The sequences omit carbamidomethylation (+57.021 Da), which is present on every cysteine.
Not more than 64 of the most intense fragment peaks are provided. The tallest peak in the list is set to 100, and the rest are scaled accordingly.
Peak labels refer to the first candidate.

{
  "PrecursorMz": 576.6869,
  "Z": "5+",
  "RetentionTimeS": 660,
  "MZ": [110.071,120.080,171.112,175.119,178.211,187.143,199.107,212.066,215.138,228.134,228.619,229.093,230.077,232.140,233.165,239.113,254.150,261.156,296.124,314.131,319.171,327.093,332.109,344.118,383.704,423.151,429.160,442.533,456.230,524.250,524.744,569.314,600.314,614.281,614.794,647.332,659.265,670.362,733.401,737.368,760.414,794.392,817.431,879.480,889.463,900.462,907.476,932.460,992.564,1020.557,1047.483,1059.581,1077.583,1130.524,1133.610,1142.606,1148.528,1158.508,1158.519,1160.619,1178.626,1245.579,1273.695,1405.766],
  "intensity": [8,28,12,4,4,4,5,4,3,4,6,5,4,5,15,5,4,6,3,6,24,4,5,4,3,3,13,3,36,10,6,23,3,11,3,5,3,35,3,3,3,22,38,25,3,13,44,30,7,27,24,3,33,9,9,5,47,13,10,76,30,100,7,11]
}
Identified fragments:
1245.579,y11
1160.619,b11-H2O
1148.528,y10
907.476,b8
817.431,y7
456.230,y4
670.362,y6
1077.583,b10
1178.626,b11
932.460,y8
120.080,immonium F
1020.557,b9
879.480,a8
1047.483,y9
319.171,y3
569.314,y5
794.392,b7
233.165,a2
429.160,DPTD internal
171.112,GL internal
1405.766,b13
524.250,y9^2
1130.524,y10-H2O
110.071,immonium H
1273.695,b12-H2O
992.564,a9
261.156,b2
228.619,y4^2
332.109,TDD internal
199.107,PT internal
232.140,y2
239.113,TH internal
229.093,NN internal
228.134,LN internal
175.119,y1
230.077,ND internal
187.143,LT-CO internal
344.118,NND internal
1059.581,b10-H2O
737.368,b6
215.138,LT internal
889.463,b8-H2O
600.314,b5
First choice: FLTHTHGLLGTLNNDPTDDFTLHSGR, very high
Modified residues: none
Monoisotopic mass: 2878.3998 Da
Matched intensity: 87%
Backbone bonds with an ion: 20 of 25
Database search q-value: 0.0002
Residues whose order the peaks leave open: F1-L2, T3-T5, L12-N13, N14-D15

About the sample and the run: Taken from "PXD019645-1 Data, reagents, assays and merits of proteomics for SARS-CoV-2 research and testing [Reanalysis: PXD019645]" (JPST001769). The digestion used trypsin. Instrument | Orbitrap Fusion Lumos.